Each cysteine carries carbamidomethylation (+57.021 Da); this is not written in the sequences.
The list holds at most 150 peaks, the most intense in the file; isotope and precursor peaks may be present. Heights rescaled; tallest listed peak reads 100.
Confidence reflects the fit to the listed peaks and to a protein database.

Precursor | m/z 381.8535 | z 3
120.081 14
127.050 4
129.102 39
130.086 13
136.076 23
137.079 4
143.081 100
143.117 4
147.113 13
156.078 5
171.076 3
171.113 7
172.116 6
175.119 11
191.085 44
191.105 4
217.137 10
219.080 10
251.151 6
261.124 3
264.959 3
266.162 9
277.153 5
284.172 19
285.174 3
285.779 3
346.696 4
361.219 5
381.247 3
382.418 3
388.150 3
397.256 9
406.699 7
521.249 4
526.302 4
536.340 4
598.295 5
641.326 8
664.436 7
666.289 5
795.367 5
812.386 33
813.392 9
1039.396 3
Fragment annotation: y1-H2O (129.102) | y1-NH3 (130.086) | y1 (147.113) | a2 (191.085) | b2 (219.080) | y2-H2O (266.162) | y2 (284.172) | y2 iso1 (285.174) | y3 (397.256) | y7 2+ (406.699) | y4 (526.302) | y5 (641.326) | y7-NH3 (795.367) | y7 (812.386) | y7 iso1 (813.392)
Assignment: SMIGNDELHK, near certain
Mods: none | Mass error: -0.3 ppm | Intensity explained: 46% | Bond coverage: 7 of 9 | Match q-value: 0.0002 | Order taken from the database: S1-M2, G4-N5

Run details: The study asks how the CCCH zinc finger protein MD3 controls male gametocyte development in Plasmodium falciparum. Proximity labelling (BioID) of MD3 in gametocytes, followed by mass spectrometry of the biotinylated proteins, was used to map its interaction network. Experimental condition: organism: Plasmodium falciparum. Digestion of the proteins employed trypsin. Fragmentation was done with HCD.